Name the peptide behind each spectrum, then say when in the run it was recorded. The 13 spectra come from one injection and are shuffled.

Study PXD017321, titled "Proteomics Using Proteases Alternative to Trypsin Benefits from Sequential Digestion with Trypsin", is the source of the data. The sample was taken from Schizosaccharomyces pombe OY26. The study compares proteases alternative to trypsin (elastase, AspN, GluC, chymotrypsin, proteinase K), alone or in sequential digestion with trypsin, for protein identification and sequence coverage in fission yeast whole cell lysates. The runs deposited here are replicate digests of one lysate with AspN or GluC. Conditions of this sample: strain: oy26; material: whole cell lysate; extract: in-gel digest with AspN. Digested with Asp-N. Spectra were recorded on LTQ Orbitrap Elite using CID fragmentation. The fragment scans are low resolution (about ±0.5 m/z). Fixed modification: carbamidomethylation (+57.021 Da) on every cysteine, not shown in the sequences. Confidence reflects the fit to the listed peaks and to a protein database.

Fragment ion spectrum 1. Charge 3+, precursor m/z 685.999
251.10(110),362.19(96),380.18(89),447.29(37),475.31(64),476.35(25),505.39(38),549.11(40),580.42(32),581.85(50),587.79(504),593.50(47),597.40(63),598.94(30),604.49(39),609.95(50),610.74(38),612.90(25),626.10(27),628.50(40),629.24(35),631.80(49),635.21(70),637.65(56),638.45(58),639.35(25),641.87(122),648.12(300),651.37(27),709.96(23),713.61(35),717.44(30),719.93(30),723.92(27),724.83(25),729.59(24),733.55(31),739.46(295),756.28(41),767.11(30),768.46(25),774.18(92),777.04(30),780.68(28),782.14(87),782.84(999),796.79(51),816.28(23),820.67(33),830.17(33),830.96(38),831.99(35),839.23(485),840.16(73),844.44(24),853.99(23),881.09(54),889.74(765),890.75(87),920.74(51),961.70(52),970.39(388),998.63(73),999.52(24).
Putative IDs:
#1 DYTLSSNGPQSKCIKCVV | 0.99
Matched peaks: 251.10 (a2), 362.19 (b3-H2O), 380.18 (b3), 505.39 (y4), 609.95 (y10++), 638.45 (y11++), 641.87 (y17-H2O+++), 648.12 (y17+++), 774.18 (y14-NH3++), 782.84 (y14++), 839.23 (y15++), 889.74 (y16++), 970.39 (b17++)
Retention time: 68.2 min

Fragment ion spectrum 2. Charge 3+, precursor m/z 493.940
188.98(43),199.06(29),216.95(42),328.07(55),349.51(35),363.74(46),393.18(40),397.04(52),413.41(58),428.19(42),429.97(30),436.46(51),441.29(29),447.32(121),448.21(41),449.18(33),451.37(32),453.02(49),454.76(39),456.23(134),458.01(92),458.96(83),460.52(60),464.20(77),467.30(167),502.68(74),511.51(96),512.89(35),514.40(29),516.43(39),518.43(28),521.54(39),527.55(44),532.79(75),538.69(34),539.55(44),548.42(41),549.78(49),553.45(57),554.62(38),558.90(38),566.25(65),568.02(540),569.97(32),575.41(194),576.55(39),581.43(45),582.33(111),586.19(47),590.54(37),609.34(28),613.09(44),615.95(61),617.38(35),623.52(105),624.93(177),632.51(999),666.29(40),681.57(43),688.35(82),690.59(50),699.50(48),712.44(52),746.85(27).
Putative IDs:
#1 DTELQTGKFLVTK | 0.99
Matched peaks: 447.32 (y8++), 511.51 (y9++), 568.02 (y10++), 623.52 (y11-H2O++), 632.51 (y11++), 688.35 (b6)
Retention time: 69.2 min

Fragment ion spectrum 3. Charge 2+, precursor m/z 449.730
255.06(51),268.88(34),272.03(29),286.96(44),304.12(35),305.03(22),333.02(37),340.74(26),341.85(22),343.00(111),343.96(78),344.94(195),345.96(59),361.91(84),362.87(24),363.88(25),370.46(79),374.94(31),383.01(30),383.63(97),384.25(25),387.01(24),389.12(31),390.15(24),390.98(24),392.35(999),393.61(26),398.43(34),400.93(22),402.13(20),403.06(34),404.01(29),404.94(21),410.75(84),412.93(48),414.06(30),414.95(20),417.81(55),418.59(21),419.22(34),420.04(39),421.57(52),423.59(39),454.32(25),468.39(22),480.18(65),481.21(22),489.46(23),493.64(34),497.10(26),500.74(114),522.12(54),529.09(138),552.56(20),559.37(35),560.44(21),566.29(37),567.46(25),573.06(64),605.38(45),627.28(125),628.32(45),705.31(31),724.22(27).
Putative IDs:
#1 DRFFRTG | 0.98
Matched peaks: 255.06 (b2-NH3), 272.03 (b2), 361.91 (b5++), 392.35 (y6++), 419.22 (b3), 480.18 (y4), 481.21 (y4 iso1), 566.29 (b4), 627.28 (y5), 628.32 (y5 iso1), 705.31 (b5-NH3)
Retention time: 47.2 min

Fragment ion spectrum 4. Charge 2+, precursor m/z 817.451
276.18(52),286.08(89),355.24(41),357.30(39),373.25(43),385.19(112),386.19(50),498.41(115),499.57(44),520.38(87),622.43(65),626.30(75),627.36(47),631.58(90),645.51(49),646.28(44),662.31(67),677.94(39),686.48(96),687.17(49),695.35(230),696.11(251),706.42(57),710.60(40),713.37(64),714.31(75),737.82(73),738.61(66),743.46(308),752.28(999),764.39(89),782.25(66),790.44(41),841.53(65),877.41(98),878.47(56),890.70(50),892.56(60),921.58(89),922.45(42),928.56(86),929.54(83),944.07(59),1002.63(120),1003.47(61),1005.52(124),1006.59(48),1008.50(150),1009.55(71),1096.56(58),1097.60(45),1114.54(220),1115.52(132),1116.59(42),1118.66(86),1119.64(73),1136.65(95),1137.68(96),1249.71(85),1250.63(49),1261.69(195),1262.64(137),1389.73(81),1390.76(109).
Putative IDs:
#1 DVAVLQSKSWFQLL | 0.99
Matched peaks: 286.08 (b3), 355.24 (y3-H2O), 357.30 (a4), 373.25 (y3), 385.19 (b4), 498.41 (b5), 499.57 (b5 iso1), 520.38 (y4), 626.30 (b6), 631.58 (b11++), 695.35 (b7-H2O or b12++), 706.42 (y5), 710.60 (y12++), 713.37 (b7), 752.28 (b13++), 841.53 (b8), 921.58 (y7), 922.45 (y7 iso1), 928.56 (b9), 1008.50 (y8), 1009.55 (y8 iso1), 1096.56 (b10-H2O), 1114.54 (b10), 1115.52 (b10 iso1), 1118.66 (y9-H2O), 1136.65 (y9), 1249.71 (y10), 1250.63 (y10 iso1), 1261.69 (b11), 1262.64 (b11 iso1), 1389.73 (b12)
Retention time: 121.9 min

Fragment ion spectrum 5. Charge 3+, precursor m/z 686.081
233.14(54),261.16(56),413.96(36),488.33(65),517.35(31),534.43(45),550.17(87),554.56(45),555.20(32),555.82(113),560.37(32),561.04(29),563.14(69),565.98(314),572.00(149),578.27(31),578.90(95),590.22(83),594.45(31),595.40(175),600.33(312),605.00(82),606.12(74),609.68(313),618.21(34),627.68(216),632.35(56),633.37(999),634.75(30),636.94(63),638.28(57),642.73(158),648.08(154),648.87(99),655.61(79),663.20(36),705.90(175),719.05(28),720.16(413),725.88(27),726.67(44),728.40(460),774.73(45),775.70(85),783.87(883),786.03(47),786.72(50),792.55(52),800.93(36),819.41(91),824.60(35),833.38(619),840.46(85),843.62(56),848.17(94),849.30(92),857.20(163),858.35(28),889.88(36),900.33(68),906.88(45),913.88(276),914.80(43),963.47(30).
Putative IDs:
#1 DLIDRGRISLANIKFLVL | 0.99
Matched peaks: 572.00 (b15+++), 595.40 (b5-H2O), 609.68 (b16+++), 642.73 (b17+++), 648.08 (y17+++), 783.87 (b14++), 848.17 (b15-H2O++), 857.20 (b15++), 913.88 (b16++)
Retention time: 109.6 min

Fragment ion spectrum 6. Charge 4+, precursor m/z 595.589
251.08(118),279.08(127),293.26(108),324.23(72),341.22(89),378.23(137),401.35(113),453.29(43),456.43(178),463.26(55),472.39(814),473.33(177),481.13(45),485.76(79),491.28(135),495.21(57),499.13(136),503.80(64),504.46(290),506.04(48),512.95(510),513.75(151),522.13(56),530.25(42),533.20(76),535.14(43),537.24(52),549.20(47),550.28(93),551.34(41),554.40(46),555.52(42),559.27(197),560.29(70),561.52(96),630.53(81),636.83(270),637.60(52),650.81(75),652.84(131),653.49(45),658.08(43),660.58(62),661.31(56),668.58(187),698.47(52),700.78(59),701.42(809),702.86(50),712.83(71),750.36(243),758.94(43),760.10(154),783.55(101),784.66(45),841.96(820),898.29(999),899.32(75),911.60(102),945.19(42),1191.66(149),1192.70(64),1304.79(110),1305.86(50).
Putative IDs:
#1 DYVIPMTKKVEVDYLLARLL | 0.99
Matched peaks: 251.08 (a2), 279.08 (b2), 293.26 (y5++), 378.23 (b3), 401.35 (y3), 472.39 (y4), 491.28 (b4), 561.52 (b14+++), 630.53 (y16+++), 636.83 (b16+++), 652.84 (b11++ or y11++), 698.47 (y6), 701.42 (b6-H2O or y18+++), 750.36 (b19+++), 760.10 (b13++), 898.29 (b15++), 945.19 (y16++), 1304.79 (b11), 1305.86 (b11 iso1)
Retention time: 112.9 min

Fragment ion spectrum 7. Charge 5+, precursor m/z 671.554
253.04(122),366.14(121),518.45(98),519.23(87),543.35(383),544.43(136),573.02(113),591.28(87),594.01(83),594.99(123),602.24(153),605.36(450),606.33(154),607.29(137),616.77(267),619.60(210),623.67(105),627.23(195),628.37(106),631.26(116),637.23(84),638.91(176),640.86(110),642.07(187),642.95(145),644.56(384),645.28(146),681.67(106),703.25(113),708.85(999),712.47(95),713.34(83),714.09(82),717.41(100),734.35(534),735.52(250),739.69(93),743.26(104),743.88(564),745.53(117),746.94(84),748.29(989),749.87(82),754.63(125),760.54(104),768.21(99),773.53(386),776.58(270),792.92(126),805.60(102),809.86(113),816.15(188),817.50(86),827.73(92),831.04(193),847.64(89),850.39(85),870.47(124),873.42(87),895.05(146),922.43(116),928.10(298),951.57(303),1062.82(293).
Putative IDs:
#1 DHLHATAYQGHPLGRTILGPKENIESLTRE | 0.99
Matched peaks: 253.04 (b2), 366.14 (b3), 518.45 (y4), 605.36 (y5), 606.33 (y5 iso1), 708.85 (y19+++), 734.35 (y6), 735.52 (y6 iso1), 743.88 (y13++), 773.53 (y21+++), 847.64 (y7), 850.39 (y15++), 951.57 (y26+++)
Retention time: 67.0 min

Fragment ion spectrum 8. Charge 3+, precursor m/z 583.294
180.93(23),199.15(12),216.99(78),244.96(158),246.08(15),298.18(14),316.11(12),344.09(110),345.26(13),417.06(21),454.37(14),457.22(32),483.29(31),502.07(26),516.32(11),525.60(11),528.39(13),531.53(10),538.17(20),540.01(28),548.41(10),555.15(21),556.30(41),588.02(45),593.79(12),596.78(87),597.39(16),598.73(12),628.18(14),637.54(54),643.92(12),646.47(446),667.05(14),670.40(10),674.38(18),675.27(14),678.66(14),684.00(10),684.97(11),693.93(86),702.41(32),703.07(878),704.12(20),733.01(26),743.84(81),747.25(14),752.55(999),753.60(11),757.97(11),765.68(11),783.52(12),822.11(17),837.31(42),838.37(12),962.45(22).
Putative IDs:
#1 DEVLVNIKYTGVCHT | 0.99
Matched peaks: 216.99 (a2), 244.96 (b2), 344.09 (b3), 417.06 (y3), 457.22 (b4), 483.29 (y8++), 502.07 (y13+++), 540.01 (y9++), 555.15 (y5-H2O), 556.30 (b5), 596.78 (y10++), 646.47 (y11++), 693.93 (y12-H2O++), 703.07 (y12++), 743.84 (y13-NH3++ or y13-H2O++), 752.55 (y13++), 837.31 (y7), 838.37 (y7 iso1)
Retention time: 76.0 min

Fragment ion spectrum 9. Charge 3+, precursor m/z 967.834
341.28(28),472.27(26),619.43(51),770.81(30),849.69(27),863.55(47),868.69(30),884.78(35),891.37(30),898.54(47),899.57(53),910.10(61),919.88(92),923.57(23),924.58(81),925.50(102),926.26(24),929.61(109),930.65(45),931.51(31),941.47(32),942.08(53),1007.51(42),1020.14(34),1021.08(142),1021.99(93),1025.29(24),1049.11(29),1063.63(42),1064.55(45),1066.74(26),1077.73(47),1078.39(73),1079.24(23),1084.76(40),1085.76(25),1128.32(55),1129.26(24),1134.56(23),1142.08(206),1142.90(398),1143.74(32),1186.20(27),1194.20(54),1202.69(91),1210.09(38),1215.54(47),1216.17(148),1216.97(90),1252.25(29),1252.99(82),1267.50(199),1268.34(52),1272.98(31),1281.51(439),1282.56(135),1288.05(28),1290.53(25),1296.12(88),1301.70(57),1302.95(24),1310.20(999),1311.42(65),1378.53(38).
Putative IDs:
#1 DIAGRGIANPVATFRSVALMLEFMGHQ | 0.99
Matched peaks: 341.28 (y3), 472.27 (y4), 863.55 (b17++), 919.88 (y16++), 929.61 (y26+++), 1021.08 (b20++), 1064.55 (b11), 1077.73 (b21++), 1142.08 (b22++), 1281.51 (b24++), 1301.70 (y24++)
Retention time: 125.5 min

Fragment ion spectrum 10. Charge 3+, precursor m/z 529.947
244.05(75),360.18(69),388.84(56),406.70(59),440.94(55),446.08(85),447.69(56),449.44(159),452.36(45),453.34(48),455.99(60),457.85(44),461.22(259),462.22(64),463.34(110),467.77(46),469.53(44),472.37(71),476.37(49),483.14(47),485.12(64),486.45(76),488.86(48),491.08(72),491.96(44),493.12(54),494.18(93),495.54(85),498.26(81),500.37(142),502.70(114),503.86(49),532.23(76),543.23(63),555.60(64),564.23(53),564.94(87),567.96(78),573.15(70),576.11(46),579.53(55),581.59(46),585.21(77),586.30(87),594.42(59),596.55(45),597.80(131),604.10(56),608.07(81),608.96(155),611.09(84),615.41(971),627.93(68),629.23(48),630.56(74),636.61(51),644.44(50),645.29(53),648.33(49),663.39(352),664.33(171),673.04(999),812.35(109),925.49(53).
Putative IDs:
#1 DQGANVKVIMATNRA | 0.99
Matched peaks: 244.05 (b2), 360.18 (y3), 388.84 (y7++), 406.70 (b8++), 461.22 (y4), 462.22 (y4 iso1), 463.34 (b9++), 500.37 (b14+++), 502.70 (y9++), 532.23 (y5), 564.23 (b11++), 585.21 (b6), 608.96 (y11++), 644.44 (y12++), 645.29 (y6-H2O), 663.39 (y6), 664.33 (y6 iso1), 673.04 (y13++), 812.35 (b8), 925.49 (b9)
Retention time: 59.9 min

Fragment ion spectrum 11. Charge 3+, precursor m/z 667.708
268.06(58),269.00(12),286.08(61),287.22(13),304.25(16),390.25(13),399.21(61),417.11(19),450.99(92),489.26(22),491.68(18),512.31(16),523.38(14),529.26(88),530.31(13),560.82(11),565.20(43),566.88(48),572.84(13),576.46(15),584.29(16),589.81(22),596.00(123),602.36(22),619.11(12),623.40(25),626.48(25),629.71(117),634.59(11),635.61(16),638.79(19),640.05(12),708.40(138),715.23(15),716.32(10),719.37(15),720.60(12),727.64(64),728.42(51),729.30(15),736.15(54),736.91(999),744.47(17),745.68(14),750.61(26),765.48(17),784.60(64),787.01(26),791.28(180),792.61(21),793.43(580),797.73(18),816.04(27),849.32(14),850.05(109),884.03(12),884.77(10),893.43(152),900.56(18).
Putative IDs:
#1 DTSLLGTGKIDRAAIVSRAG | 0.99
Matched peaks: 399.21 (b4-H2O), 450.99 (y9++), 489.26 (y5), 529.26 (y16+++), 596.00 (y18+++), 602.36 (y6), 629.71 (b12++ or y19+++), 708.40 (y14++), 736.91 (y15++), 793.43 (y16++), 893.43 (y18++)
Retention time: 70.3 min

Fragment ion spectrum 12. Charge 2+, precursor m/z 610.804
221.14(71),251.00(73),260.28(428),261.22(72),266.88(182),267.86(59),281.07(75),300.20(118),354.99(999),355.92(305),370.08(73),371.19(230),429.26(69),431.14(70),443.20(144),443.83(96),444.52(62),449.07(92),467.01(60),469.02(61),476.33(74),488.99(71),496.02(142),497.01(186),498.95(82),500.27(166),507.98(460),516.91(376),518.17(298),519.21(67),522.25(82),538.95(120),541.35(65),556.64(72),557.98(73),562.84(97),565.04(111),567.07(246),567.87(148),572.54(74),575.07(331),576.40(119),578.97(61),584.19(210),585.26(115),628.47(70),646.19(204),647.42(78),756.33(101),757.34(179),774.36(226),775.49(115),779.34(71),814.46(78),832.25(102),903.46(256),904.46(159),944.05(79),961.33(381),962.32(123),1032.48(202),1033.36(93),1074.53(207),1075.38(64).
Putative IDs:
#1 STEEQKEEIK | 0.99
Matched peaks: 260.28 (y2), 300.20 (b3-H2O), 371.19 (y3-H2O), 500.27 (y4-H2O), 516.91 (y8++), 518.17 (y4), 519.21 (y4 iso1), 575.07 (b5), 646.19 (y5), 756.33 (y6-H2O), 757.34 (y6-NH3), 774.36 (y6), 775.49 (y6 iso1), 832.25 (b7), 903.46 (y7), 904.46 (y7 iso1), 961.33 (b8), 962.32 (b8 iso1), 1032.48 (y8), 1033.36 (y8 iso1), 1074.53 (b9), 1075.38 (b9 iso1)
Retention time: 29.2 min

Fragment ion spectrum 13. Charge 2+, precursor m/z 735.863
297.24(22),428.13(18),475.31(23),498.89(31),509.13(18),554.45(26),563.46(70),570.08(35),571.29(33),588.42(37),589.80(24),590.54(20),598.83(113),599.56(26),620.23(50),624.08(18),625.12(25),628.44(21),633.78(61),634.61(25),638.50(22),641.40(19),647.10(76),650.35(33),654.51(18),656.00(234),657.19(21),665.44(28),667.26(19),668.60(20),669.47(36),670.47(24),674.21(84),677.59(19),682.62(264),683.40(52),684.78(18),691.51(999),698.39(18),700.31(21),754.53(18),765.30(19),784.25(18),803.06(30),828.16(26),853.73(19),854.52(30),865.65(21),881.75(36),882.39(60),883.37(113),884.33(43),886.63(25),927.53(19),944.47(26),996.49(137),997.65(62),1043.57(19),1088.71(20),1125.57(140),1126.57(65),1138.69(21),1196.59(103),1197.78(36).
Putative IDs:
#1 DGPASVRAELEANAA | 0.99
Matched peaks: 475.31 (y5), 588.42 (y6), 598.83 (b12++), 656.00 (b13++), 665.44 (b7-H2O), 683.40 (b7), 691.51 (b14++), 700.31 (y7-NH3), 883.37 (b9), 884.33 (b9 iso1), 944.47 (y9), 996.49 (b10), 997.65 (b10 iso1), 1125.57 (b11), 1126.57 (b11 iso1), 1196.59 (b12), 1197.78 (b12 iso1)
Retention time: 71.7 min